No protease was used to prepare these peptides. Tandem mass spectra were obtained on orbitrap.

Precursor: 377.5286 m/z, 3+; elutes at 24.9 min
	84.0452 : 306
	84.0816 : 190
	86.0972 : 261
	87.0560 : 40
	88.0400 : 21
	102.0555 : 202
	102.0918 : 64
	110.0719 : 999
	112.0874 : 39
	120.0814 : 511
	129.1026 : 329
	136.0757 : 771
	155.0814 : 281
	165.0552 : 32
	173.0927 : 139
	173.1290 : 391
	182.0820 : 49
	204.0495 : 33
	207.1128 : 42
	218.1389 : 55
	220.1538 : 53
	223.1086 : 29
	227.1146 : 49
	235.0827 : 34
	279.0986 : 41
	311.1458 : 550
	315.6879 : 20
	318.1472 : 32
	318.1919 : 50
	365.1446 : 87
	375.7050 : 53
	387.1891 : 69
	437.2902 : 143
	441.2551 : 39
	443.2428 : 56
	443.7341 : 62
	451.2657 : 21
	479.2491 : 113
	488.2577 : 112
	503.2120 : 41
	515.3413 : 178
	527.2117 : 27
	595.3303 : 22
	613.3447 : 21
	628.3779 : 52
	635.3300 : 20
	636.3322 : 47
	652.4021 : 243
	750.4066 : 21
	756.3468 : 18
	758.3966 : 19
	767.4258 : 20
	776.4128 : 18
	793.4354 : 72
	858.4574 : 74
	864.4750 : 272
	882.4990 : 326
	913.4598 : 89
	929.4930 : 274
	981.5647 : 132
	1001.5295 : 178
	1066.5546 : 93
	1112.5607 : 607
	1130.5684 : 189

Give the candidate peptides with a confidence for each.
* EAYDRRLAH [0.95]

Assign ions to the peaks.
| m/z | ion |
|---|---|
| 227.1146 | y(2) +AH |
| 652.4021 | y(5) +RRL |
| 767.4258 | y(6) +D |
| 1001.5295 | y(8) +AY |
| 318.1472 | b(5)++ |
| 488.2577 | b(8)++ +RLA |
| 318.1919 | y(5)-NH3++ |
| 750.4066 | y(6)-NH3 |
| 375.7050 | y(6)-NH3++ |
| 913.4598 | y(7)-NH3 |
| 387.1891 | b(6)-H2O++ |
| 443.7341 | b(7)-H2O++ |
| 479.2491 | b(8)-H2O++ |
| 102.0555 | a(1) |
| 173.0927 | a(2) |
| 1130.5684 | parent |
| 84.0452 | Imm-E-H2O |
| 86.0972 | Imm-L/I |
| 88.0400 | Imm-D |
| 110.0719 | Imm-H |
| 112.0874 | Imm-R-NH3 |
| 136.0757 | Imm-Y |